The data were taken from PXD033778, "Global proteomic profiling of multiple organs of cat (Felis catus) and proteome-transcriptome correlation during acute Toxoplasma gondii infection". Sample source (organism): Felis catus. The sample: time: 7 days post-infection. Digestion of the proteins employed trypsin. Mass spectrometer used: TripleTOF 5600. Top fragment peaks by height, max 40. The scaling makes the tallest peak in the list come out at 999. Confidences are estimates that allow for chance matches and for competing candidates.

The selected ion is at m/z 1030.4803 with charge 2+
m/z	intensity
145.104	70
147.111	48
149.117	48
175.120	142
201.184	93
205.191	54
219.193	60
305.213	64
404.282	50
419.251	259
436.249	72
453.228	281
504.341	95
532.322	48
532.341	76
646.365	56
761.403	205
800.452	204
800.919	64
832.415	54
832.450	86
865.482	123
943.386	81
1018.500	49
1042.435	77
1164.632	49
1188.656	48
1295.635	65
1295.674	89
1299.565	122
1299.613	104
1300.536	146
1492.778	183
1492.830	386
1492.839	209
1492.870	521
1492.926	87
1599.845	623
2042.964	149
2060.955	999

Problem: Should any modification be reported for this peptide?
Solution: Yes, the peptide bears an iTRAQ 8-plex tag on the N-terminus and carbamidomethylation on C8.

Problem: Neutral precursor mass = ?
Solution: 2058.946 Da, found by subtracting 1.00728 from the m/z and multiplying the difference by 2.

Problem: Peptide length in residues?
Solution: A total of 14 residues.

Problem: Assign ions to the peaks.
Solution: 175.120 [y1+ +R], 453.228 [y3+ +MF], 943.386 [y7+], 1042.435 [y8+ +V], 1299.565 [y10+ +AW], 419.251 [b1+ +[+304.2054]-N], 532.341 [b2+ +I], 761.403 [b4+ +ND], 832.450 [b5+ +A], 504.341 [a2+], 305.213 [cleaved tag]

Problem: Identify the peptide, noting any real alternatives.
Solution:
- [+304.2054]-NINDAWVC[+57.0215]TNDMFR (confidence 99%)